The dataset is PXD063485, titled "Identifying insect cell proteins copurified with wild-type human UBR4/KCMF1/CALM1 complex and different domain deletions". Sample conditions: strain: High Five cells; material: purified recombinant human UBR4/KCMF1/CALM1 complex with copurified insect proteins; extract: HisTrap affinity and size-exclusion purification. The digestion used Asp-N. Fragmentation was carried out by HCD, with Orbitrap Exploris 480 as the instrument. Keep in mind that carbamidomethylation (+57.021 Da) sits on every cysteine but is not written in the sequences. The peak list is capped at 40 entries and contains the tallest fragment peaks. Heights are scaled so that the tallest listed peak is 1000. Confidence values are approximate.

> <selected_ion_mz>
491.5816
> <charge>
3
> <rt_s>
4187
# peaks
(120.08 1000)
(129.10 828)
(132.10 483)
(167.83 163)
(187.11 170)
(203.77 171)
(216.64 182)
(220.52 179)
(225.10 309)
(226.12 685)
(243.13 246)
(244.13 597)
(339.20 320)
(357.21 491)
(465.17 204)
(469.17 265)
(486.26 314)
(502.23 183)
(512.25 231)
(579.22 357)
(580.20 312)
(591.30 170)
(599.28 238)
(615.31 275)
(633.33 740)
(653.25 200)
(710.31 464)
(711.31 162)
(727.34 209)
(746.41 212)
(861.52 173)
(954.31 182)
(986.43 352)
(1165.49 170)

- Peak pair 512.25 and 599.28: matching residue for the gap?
  The spacing of 87.03 matches serine (S), whose residue mass is 87.03.

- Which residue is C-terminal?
  Residue: leucine or isoleucine (L/I).

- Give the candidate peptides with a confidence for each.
  DKIEFLQSHENL
Reliability: 0.99
Other possibilities: none close

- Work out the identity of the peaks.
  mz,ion
132.10,y1
512.25,y4
599.28,y5
727.34,y6
615.31,y10++
244.13,b2
357.21,b3
486.26,b4
633.33,b5
746.41,b6
710.31,y6-NH3
226.12,b2-H2O
339.20,b3-H2O
225.10,internal SH
243.13,internal IE
120.08,imm F